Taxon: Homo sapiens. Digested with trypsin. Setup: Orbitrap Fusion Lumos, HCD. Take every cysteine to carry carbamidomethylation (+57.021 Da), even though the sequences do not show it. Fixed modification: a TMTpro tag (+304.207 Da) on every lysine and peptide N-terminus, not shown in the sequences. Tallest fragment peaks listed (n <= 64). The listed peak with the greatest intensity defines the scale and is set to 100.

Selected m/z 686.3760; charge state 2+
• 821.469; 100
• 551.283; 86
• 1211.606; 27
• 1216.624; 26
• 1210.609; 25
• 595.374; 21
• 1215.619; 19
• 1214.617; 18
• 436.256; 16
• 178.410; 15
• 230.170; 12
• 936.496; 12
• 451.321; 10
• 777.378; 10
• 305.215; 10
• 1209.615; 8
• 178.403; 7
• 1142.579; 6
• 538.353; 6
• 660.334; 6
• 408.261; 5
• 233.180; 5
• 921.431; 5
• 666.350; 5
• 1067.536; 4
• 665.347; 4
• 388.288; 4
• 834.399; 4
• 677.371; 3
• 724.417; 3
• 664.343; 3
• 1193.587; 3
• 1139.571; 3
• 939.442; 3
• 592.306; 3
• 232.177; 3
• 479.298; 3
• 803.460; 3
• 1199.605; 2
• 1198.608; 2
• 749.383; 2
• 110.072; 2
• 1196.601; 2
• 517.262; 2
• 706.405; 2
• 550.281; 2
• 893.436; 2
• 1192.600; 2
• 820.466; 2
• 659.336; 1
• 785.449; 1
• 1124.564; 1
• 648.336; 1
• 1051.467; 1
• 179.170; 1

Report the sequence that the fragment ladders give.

Precursor record: m/z 686.3760 | charge 2+ | neutral mass 1370.737 Da.

y-ion ladder, read starting at the C-terminus, from H2O plus a proton (19.018):
y1 451.321: +432.303 = K(+304.21)
y2 538.353: +87.032 = S
y3 595.374: +57.021 = G
y4 724.417: +129.043 = E
y5 821.469: +97.052 = P
y6 936.496: +115.027 = D
The whole peptide (MH+) lies 435.25 above the last y ion, matching M with the terminal +304.21

Start at 1.007 (a proton) and follow the b series from the N-terminus:
b1 436.256: +435.249 = M with the terminal +304.21
b2 551.283: +115.027 = D
b3 648.336: +97.053 = P
b4 777.378: +129.042 = E
b5 834.399: +57.021 = G
b6 921.431: +87.032 = S
Remainder from the last b ion to MH+ minus water: 432.30 = K(+304.21)

matched_peptide = MDPEGSK; calculated_mass = 1370.736 Da.

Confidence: 0.99
Peak assignments:
451.321	y1 +K
538.353	y2 +S
595.374	y3 +G
724.417	y4 +E
821.469	y5 +P
936.496	y6 +D
436.256	b1 +M
551.283	b2 +D
648.336	b3 +P
777.378	b4 +E
834.399	b5 +G
921.431	b6 +S
706.405	y4-18
803.460	y5-18
408.261	a1
749.383	a4
893.436	a6
677.371	parent-18^2+
305.215	intact tag